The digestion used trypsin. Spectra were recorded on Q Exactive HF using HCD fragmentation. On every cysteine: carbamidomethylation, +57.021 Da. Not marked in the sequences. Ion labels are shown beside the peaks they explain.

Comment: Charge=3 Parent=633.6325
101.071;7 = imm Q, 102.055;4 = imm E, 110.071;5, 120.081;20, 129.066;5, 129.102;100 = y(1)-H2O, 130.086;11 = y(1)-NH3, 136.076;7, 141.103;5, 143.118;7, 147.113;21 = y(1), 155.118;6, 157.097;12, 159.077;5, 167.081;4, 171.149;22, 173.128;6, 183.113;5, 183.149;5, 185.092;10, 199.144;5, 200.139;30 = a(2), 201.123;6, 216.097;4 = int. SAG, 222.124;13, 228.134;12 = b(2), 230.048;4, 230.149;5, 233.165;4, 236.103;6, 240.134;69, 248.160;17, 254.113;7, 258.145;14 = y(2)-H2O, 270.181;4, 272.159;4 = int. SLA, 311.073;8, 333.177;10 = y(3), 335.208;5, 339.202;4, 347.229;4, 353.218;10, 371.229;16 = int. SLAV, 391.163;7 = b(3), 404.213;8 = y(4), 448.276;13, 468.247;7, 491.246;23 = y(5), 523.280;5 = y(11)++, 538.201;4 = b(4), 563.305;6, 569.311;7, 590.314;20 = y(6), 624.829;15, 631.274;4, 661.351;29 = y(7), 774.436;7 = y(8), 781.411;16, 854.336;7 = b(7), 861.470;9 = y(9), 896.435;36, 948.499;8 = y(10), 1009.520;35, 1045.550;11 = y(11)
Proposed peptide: NIM[Dioxidation]M[Oxidation]TQSPSSLAVSAGEK (confidence 90%)
Elemental formula: C76H131N21O31S2; Theoretical neutral mass: 1897.8761 Da; Precursor mass error: -0.2 ppm; Share of listed intensity explained: 46%; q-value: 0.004; Observed mass: 1897.876 Da; Stretches of unproven order: N1-I2, T5-S7, G16-E17